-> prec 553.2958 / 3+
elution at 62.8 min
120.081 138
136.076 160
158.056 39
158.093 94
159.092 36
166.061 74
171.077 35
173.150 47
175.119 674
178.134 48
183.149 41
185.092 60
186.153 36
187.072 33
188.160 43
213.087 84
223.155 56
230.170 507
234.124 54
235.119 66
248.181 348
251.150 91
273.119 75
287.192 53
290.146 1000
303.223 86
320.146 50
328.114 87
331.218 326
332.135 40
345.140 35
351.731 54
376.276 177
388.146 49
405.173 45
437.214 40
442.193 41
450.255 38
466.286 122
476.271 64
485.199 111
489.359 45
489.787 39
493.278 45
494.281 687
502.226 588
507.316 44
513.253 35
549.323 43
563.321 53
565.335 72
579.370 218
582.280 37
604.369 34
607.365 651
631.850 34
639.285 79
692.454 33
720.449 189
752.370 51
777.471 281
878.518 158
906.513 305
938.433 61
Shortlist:
#1 [TMT6plex]-TYIIGELHPDDR | 99%
Modified residues: a TMT 6/10/11-plex tag on the N-terminus; Formula: C71[13C]4H117N18[15N]O23; Precursor error: -1.1 ppm; Intensity explained: 79%; Bonds covered: 11 of 11; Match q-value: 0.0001; Protein's organism: Mus musculus
Fragment annotation: {"136.076": "immonium Y", "158.093": "y1-NH3", "175.119": "y1", "185.092": "int. PD-CO", "187.072": "int. GE", "213.087": "int. PD", "223.155": "int. LH-CO", "230.170": "intact tag", "235.119": "int. HP", "251.150": "int. LH", "273.119": "y2-NH3", "290.146": "y2", "303.223": "a1", "320.146": "y5++", "328.114": "int. PDD", "331.218": "b1", "388.146": "y3-NH3", "405.173": "y3", "437.214": "int. GELH", "466.286": "a2", "476.271": "b2-H2O", "485.199": "y4-NH3", "494.281": "b2", "502.226": "y4", "579.370": "a3", "607.365": "b3", "639.285": "y5", "692.454": "a4", "720.449": "b4", "752.370": "y6", "777.471": "b5", "878.518": "a6", "906.513": "b6", "938.433": "y8"}

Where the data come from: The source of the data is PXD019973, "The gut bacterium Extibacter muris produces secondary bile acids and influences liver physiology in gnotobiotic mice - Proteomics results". The origin of the sample is Mus musculus. Conditions of this sample: material: liver. Enzymatic digestion was performed using trypsin. Which instrument? Q Exactive HF.